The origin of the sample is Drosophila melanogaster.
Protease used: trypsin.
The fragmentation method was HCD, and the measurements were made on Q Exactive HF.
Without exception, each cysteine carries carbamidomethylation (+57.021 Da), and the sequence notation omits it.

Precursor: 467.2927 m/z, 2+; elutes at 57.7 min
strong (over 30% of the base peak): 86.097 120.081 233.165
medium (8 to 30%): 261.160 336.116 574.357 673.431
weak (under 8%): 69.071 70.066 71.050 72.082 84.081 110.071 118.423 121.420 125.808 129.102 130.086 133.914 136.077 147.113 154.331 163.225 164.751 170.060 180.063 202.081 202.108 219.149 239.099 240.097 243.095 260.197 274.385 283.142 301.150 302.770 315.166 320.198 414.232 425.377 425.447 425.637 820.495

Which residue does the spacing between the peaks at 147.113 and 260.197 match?
Between the peaks lies a gap of 113.084, matching leucine or isoleucine (L/I), for which the residue mass is 113.084.

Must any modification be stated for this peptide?
Nope.

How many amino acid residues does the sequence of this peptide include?
It has 8 residues.

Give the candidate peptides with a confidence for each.
LFVSNLLK
Est. probability: 98%
Competing matches: none

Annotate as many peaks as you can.
72.082 immonium V | 84.081 immonium K-NH3 | 86.097 immonium L/I | 120.081 immonium F | 129.102 y1-H2O | 130.086 y1-NH3 | 147.113 y1 | 202.081 int. SN | 233.165 a2 | 260.197 y2 | 261.160 b2 | 283.142 int. VSN-H2O | 301.150 int. VSN | 315.166 int. SNL | 414.232 int. VSNL | 574.357 y5 | 673.431 y6 | 820.495 y7

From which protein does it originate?
beta-N-acetylhexosaminidase (Hexo2, Q9W3C4), residues 137 to 144.

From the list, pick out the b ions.
b2.

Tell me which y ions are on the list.
y1, y2, y5, y6 and y7.